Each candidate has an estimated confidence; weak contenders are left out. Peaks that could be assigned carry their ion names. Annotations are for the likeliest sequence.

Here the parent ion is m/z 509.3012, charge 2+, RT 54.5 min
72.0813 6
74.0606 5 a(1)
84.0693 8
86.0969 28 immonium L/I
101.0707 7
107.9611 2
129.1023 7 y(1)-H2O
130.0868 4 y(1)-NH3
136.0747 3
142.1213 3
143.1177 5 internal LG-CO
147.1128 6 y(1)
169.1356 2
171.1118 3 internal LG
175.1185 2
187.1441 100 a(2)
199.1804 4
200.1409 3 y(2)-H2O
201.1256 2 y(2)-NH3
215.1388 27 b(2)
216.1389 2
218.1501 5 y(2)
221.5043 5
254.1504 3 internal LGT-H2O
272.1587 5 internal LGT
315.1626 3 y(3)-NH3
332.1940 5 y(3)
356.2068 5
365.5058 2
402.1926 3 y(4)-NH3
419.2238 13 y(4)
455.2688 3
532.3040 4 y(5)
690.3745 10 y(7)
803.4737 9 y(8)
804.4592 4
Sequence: TILGTISNAK
Match probability: 99%
Cleavages seen: 7 of 9; Protein's organism: Streptococcus pneumoniae; Precursor neutral mass: 1016.588 Da; Residues whose order the peaks leave open: T1-I2, G4-T5

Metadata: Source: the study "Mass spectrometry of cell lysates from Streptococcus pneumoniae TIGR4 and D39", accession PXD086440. Species listed for the study: Streptococcus pneumoniae TIGR4 and Streptococcus pneumoniae D39. Sample conditions: strain: TIGR4; genotype: wild type; material: cell lysate; extract: size-exclusion fractions 4-5, >10 kDa, SDS-PAGE band. Digested with trypsin. Measurements were performed with Q Exactive HF as the instrument.